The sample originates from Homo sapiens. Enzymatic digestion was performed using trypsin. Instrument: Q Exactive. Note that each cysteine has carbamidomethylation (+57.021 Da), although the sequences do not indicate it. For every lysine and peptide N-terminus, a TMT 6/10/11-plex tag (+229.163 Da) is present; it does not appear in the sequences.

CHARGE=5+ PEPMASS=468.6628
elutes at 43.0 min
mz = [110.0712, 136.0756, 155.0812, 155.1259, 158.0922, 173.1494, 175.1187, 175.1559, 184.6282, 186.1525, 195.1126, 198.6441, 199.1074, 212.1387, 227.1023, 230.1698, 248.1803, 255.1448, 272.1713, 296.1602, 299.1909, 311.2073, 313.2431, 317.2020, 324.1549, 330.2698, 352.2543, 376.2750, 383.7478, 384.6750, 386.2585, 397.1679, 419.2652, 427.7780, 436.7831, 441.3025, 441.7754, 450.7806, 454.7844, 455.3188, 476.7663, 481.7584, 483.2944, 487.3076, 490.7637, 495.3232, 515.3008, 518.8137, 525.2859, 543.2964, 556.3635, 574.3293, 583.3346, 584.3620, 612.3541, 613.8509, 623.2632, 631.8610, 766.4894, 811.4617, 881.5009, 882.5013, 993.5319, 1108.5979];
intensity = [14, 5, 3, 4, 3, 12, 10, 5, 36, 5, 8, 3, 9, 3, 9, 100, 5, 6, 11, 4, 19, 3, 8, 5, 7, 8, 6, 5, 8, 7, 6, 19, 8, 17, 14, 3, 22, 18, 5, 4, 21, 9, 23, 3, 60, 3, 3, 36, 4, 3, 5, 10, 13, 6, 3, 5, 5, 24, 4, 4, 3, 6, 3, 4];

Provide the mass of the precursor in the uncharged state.
Take the m/z, subtract 1.00728, multiply what remains by 5, and you get 2338.278 Da.

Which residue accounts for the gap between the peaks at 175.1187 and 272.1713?
For a gap of 97.0526, the match is proline (P), with residue mass 97.0528.

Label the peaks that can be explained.
y1 +R 175.1187
y2 +P 272.1713
y4 +HK 766.4894
y4^2 383.7478
y5^2 +A 419.2652
y6^2 +A 454.7844
y7^2 +G 483.2944
y8^2 +A 518.8137
y9^2 +E 583.3346
y10^2 +P 631.8610
b1 +S(+79.97) 397.1679
b3 +PE 623.2632
b4^2 +K 490.7637
y1-NH3 158.0922
y2-NH3 255.1448
y9-H2O^2 574.3293
b3-H3PO4 525.2859
b4-H3PO4^2 441.7754
b4-H2O^2 481.7584
internal-PP 195.1126
internal-PE-CO 199.1074
internal-PE 227.1023
internal-PPE 324.1549
internal-KP 455.3188
internal-EK 487.3076
internal-HK 495.3232
internal-PEK 584.3620
immonium H 110.0712
cleaved tag 230.1698

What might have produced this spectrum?
  S(+79.97)PEKPPEAGAAHKPR 0.99

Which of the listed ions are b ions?
b1, b3 and b4.

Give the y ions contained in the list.
y1, y2, y4, y5, y6, y7, y8, y9 and y10.

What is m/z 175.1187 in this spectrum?
The ion at m/z 175.1187 is y1, corresponding to the last residue (R), charge 1+.